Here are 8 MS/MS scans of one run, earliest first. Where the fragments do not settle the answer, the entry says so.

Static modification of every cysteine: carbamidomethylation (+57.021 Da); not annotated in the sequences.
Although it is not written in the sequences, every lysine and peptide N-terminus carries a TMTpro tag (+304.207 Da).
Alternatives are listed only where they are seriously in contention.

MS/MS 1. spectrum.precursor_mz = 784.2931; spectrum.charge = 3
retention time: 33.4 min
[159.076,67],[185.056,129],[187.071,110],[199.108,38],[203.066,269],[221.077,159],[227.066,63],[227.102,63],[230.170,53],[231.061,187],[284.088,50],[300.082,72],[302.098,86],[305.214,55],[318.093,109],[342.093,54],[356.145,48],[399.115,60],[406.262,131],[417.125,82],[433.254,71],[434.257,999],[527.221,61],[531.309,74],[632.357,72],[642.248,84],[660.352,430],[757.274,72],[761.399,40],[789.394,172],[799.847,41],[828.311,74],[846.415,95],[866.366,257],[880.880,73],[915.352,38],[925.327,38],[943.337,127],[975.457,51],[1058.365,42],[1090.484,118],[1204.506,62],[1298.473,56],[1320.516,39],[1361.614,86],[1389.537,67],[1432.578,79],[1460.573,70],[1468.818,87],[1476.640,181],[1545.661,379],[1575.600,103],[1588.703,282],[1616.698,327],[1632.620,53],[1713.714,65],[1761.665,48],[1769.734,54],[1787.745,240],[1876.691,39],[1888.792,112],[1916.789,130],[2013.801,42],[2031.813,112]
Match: EPEEGEDDRDSAN[Deamidated]GEDDS[Phospho] [75%] / EPEEGEDDRDS[Phospho]ANGEDDS isolated at M+1 [10%]
Peak assignments (first sequence): b1 (434.257), b3 (660.352), b11-H2O (1545.661), b12-H2O (1616.698), y2-H3PO4 (203.066), b13-H2O++ (866.366), int DD (231.061), b10 (1476.640), b4 (789.394), a1 (406.262), b7 (1090.484), int EG (187.071), y3-H3PO4 (318.093), b5 (846.415), int GED (302.098), b9 (1361.614), int GEDD (417.125), b2 (531.309), a3 (632.357), int SA (159.076), int PE (227.102), tag ion (305.214), b6 (975.457), int GED-H2O (284.088), int PEE (356.145), a4 (761.399), int PE-CO (199.108)

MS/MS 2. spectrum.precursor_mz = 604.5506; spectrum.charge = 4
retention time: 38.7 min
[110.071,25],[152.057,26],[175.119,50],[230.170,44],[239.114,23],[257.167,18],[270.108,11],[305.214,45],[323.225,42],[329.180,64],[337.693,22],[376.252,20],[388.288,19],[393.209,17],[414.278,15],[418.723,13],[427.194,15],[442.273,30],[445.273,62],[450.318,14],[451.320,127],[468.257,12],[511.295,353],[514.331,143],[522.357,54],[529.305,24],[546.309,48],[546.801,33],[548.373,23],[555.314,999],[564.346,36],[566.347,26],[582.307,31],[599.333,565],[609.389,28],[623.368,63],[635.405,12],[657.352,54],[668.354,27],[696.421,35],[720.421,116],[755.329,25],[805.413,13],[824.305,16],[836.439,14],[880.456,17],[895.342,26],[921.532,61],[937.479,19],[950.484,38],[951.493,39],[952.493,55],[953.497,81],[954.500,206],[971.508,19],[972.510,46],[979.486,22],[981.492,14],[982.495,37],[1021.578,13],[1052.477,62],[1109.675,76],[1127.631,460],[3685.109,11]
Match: AS[Phospho]PDQNASTHTPQSSAK [90%]
Monoisotopic mass: 2414.1724 Da
Mass error: +0.4 ppm
Peak assignments: y1 (451.320), b2-H3PO4 (445.273), y6 (921.532), y2 (522.357), b4-H3PO4 (657.352), tag ion (305.214), y4 (696.421), y3 (609.389), b4 (755.329), H immonium (110.071), b1 (376.252)

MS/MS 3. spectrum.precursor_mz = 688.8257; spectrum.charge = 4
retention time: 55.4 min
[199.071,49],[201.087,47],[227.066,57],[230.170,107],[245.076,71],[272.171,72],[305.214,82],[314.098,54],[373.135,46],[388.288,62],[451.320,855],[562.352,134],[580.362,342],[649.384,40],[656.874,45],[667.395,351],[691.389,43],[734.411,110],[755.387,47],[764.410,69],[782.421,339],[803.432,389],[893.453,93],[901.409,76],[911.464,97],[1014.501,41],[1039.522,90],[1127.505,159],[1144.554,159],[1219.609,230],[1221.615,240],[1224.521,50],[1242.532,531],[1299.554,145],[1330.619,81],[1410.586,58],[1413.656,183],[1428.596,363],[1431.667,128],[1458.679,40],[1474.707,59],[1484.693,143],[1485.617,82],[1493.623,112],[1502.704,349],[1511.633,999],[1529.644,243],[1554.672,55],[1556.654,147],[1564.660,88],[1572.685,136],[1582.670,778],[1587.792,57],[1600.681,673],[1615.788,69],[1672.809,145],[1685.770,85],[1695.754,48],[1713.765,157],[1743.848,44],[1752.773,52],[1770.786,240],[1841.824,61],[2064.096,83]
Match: TGRDS[Phospho]PEN[Deamidated]GETAIGAEDSEK [90%]
Monoisotopic mass: 2751.2733 Da
Mass error: +0.1 ppm
Peak assignments: b11-H2O (1511.633), y1 (451.320), b12-H2O (1582.670), b12 (1600.681), b8 (1242.532), b5-H3PO4 (803.432), b10 (1428.596), y3 (667.395), b12-H3PO4 (1502.704), y2 (580.362), y4 (782.421), b11 (1529.644), b14 (1770.786), b8-H3PO4 (1144.554), b7 (1127.505), b13 (1713.765), b9 (1299.554), b14-H3PO4 (1672.809), a12 (1572.685), y2-H2O (562.352), b11-H3PO4 (1431.667), b4 (734.411), y5 (911.464), y5-H2O (893.453), y7 (1039.522), a13 (1685.770), tag ion (305.214), b10-H3PO4 (1330.619), b5 (901.409), int EN[Deamidated] (245.076), b13-H3PO4 (1615.788), y4-H2O (764.410), b15 (1841.824), b10-H2O (1410.586), int EN[Deamidated]-H2O (227.066), b14-H2O (1752.773), b8-H2O (1224.521), b13-H2O (1695.754), int AE (201.087), int GAED (373.135), b15-H3PO4 (1743.848), y3-H2O (649.384)

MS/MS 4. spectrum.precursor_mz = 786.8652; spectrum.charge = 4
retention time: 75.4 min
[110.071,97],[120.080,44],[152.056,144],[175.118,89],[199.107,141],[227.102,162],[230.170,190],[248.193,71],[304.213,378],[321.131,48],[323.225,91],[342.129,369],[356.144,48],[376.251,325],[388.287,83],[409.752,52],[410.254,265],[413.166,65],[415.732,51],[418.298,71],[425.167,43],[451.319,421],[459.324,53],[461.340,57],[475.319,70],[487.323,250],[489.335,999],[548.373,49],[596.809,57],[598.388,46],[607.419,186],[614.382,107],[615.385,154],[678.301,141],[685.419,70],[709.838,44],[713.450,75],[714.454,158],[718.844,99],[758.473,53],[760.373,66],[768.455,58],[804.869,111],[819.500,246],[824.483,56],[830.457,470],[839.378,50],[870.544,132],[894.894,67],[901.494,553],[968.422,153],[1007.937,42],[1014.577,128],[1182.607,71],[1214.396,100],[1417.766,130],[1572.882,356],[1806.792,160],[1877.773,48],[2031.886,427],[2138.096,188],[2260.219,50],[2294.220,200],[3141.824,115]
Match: AIPEDAIPEES[Phospho]GDEDEEDPDKR [99%]
Monoisotopic mass: 3143.4317 Da
Mass error: +0.0 ppm
Peak assignments: b2 (489.335), b6 (901.494), b5 (830.457), y2++ (304.213), int PED (342.129), b1 (376.251), y4++ (410.254), y4 (819.500), y2 (607.419), int PE (227.102), y13-H3PO4 (1806.792), y14-H3PO4++ (968.422), int PE-CO (199.107), b7 (1014.577), y11++ (804.869), y9++ (718.844), y1 (175.118), int PEDA (413.166), a2 (461.340), y7++ (596.809), y12-H3PO4++ (839.378), int PEE (356.144), y9-H2O++ (709.838)

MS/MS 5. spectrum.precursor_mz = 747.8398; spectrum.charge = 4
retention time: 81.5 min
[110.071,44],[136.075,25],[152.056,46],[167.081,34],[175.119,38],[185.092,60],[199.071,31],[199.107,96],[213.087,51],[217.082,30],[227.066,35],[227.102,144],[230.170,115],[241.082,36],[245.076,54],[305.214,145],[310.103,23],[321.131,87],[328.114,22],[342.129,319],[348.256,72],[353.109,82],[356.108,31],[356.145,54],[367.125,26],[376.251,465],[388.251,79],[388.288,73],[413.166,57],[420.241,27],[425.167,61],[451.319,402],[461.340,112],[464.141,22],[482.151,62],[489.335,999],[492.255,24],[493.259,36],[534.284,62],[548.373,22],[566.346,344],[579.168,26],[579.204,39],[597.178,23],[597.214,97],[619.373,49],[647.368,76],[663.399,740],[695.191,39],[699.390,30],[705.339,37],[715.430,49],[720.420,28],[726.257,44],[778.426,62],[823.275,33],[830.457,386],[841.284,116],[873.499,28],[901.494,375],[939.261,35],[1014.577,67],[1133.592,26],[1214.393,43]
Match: AIPEDAIPEES[Phospho]GDEDEEDPDK [99%]
Monoisotopic mass: 2987.3306 Da
Mass error: -0.2 ppm
Peak assignments: b2 (489.335), y3 (663.399), b1 (376.251), y1 (451.319), b5 (830.457), b6 (901.494), y2 (566.346), int PED (342.129), tag ion (305.214), int PE (227.102), a2 (461.340), int PE-CO (199.107), a1 (348.256), b7 (1014.577), y4 (778.426), int DP-CO (185.092), int PEDA (413.166), int ED (245.076), int PEE (356.145), int DP (213.087), b4 (715.430), int PEES[Phospho]GD (695.191), int ED-H2O (227.066), int ED-CO (217.082), a6 (873.499), int DPD (328.114)

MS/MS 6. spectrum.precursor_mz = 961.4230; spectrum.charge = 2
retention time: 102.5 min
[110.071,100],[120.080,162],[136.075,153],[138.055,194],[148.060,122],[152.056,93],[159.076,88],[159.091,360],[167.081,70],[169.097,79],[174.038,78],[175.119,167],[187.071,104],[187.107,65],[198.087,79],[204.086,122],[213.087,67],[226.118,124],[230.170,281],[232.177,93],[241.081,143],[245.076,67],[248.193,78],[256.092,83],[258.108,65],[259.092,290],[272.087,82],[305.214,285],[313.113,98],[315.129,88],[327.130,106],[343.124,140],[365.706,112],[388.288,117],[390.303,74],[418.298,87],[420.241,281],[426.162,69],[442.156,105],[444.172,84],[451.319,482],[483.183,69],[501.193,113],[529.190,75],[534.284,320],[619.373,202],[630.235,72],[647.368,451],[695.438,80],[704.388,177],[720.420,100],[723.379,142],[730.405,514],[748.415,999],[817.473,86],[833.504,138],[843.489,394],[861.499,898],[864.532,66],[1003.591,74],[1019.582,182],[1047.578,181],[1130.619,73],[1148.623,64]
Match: DNLTLWTSDS[Phospho]AGEE [60%] / DNLTLWTS[Phospho]DSAGEE [35%]
Peak assignments (first sequence): b4 (748.415), b5 (861.499), b4-H2O (730.405), b3 (647.368), b5-H2O (843.489), W immonium (159.091), b2 (534.284), y2-H2O (259.092), tag ion (305.214), b1 (420.241), a3 (619.373), a6 (1019.582), b6 (1047.578), a5 (833.504), y1 (148.060), int GE (187.071), a4 (720.420), int GE-CO (159.076), b7-H2O (1130.619), int AGE (258.108), b7 (1148.623)

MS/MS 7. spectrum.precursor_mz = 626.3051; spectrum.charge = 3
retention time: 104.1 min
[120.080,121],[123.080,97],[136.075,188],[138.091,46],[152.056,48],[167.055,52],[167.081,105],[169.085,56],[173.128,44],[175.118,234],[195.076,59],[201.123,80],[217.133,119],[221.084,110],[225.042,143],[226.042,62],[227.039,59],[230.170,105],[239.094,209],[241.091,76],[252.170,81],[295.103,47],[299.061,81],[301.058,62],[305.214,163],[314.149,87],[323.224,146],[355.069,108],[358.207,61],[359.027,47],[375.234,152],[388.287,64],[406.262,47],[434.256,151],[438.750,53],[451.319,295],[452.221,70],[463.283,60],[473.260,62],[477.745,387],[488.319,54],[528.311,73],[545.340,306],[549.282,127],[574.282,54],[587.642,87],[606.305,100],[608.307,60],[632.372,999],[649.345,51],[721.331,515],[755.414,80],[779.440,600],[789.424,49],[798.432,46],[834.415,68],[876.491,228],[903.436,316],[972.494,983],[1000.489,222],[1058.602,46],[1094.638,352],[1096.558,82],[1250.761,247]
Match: EN[Deamidated]GDLS[Phospho]PFSGISLR [90%]
Monoisotopic mass: 1875.8940 Da
Mass error: -0.3 ppm
Peak assignments: y6 (632.372), y7 (779.440), b4 (721.331), b6-H3PO4 (903.436), y5 (545.340), y1 (175.118), y8 (876.491), b7-H3PO4 (1000.489), tag ion (305.214), y3 (375.234), b1 (434.256), b2 (549.282), F immonium (120.080), b3 (606.305), int IS (201.123), y5-NH3 (528.311), b5 (834.415), y9-H3PO4++ (473.260), y3-NH3 (358.207), y4 (488.319), y8++ (438.750), a1 (406.262), y10-H3PO4 (1058.602), int IS-CO (173.128)

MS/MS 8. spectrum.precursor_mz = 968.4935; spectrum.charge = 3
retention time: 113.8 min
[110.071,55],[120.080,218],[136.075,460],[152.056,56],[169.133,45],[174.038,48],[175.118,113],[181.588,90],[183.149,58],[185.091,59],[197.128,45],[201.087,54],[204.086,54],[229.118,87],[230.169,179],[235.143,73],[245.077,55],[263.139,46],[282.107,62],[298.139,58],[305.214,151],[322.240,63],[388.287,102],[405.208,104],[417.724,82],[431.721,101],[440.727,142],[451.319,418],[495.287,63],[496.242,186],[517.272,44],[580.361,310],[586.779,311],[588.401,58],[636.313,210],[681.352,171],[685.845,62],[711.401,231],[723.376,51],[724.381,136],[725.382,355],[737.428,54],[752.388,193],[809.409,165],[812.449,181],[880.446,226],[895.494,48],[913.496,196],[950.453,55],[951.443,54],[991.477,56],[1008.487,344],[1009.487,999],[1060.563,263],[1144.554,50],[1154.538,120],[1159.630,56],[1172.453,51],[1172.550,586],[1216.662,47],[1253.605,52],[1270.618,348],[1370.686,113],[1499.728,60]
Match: W[Trp->Kynurenin]GEAGAEYVVESTGVFTTMEK [90%]
Monoisotopic mass: 2902.4556 Da
Mass error: +1.1 ppm
Peak assignments: b7 (1009.487), b8 (1172.550), Y immonium (136.075), y1 (451.319), y2 (580.361), y6 (1060.563), y3 (711.401), b6 (880.446), F immonium (120.080), y5 (913.496), b4 (752.388), y4 (812.449), b3 (681.352), b5 (809.409), tag ion (305.214), b8-H2O (1154.538), b10 (1370.686), int VE (229.118), int YV-CO (235.143), b1 (495.287), b11 (1499.728), b7-H2O (991.477), y7 (1159.630), int EA (201.087), b9-H2O (1253.605), a8 (1144.554), y8 (1216.662), int YV (263.139)

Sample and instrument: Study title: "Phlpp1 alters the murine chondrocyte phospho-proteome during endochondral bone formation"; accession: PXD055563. Sample source (organism): Mus musculus. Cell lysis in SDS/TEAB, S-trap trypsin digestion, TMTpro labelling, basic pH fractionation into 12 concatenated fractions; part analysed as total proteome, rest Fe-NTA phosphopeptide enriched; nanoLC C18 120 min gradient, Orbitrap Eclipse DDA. Recorded for this sample: material: chondrocytes; extract: phosphopeptide enriched (Fe-NTA); fraction: 03. Cleavage enzyme: trypsin.